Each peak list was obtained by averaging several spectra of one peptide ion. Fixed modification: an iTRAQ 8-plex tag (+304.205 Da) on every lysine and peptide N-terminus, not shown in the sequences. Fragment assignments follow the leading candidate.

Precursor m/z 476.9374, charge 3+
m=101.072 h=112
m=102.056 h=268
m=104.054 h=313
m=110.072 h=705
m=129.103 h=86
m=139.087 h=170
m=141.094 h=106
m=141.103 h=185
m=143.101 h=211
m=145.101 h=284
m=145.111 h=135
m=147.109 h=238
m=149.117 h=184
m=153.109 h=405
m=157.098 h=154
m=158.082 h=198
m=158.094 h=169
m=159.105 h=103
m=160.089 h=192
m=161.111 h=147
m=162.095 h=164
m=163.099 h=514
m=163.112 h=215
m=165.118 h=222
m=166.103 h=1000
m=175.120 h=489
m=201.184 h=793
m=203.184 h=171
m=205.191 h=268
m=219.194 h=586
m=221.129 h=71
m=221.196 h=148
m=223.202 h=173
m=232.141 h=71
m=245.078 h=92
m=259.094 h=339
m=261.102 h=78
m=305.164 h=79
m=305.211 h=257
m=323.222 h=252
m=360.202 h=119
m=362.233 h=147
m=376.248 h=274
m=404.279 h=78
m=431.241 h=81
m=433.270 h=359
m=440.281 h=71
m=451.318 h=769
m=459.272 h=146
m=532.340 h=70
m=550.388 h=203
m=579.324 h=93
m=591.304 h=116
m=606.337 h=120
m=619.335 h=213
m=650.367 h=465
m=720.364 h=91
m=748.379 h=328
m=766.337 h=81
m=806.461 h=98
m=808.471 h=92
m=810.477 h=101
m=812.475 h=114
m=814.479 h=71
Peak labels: 451.318 y(1) +K | 550.388 y(2) +V | 810.477 y(4) +EM | 433.270 b(1) +Q | 619.335 b(3) +AD | 748.379 b(4) +E | 101.072 immonium Q | 102.056 immonium E | 104.054 immonium M | 305.211 tag ion
Suggested sequence: QADEMVK (99%)
PTMs: only the fixed ones
Formula: C47[13C]14H105N15[15N]2O19S
Taxon: Escherichia coli

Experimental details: Derived from Escherichia coli. Note that fragmentation was by HCD.